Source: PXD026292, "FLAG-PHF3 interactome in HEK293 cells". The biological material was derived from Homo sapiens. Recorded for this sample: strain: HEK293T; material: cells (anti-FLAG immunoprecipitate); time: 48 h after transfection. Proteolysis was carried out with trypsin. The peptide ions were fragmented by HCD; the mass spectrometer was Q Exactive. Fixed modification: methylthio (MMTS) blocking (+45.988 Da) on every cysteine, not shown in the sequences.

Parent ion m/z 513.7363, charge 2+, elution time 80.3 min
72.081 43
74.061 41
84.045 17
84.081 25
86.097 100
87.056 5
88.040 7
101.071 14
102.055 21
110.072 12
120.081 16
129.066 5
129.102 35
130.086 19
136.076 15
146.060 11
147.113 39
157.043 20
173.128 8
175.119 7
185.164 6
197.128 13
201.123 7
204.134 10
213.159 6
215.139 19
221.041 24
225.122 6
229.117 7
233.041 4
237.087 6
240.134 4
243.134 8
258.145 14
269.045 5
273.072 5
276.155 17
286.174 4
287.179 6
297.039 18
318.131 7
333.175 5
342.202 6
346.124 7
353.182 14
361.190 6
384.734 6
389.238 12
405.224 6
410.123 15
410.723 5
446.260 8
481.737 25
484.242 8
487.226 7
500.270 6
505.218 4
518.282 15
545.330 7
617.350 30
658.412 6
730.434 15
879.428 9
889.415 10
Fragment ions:
72.081	imm V
84.045	imm E-H2O
84.081	imm K-NH3
86.097	imm L/I
102.055	imm E
129.102	y1-H2O+
130.086	y1-NH3+
147.113	y1+
185.164	int. LV-CO
201.123	int. VE-CO
213.159	int. LV
215.139	int. EI-CO
225.122	int. EI-H2O
229.117	int. VE
233.041	b2-CH4SO+
243.134	int. EI
258.145	y2-H2O+
269.045	a2+
276.155	y2+
297.039	b2+
342.202	int. LVE
346.124	b3-CH4SO+
389.238	y3+
410.123	b3+
481.737	precursor-CH4SO++
500.270	y4-H2O+
505.218	precursor-NH3++
518.282	y4+
617.350	y5+
730.434	y6+
879.428	y7+
Candidate: M[Oxidation]CLVEIEK (confidence 0.99)
Formula: C42H75N9O14S3 | Theoretical neutral mass: 1025.4596 Da | Intensity explained: 63% | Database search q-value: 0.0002 | Protein: NADH-ubiquinone oxidoreductase 75 kDa subunit, mitochondrial (NDUFS1, P28331) | Position in protein: 77-84 | Stretches of unproven order: none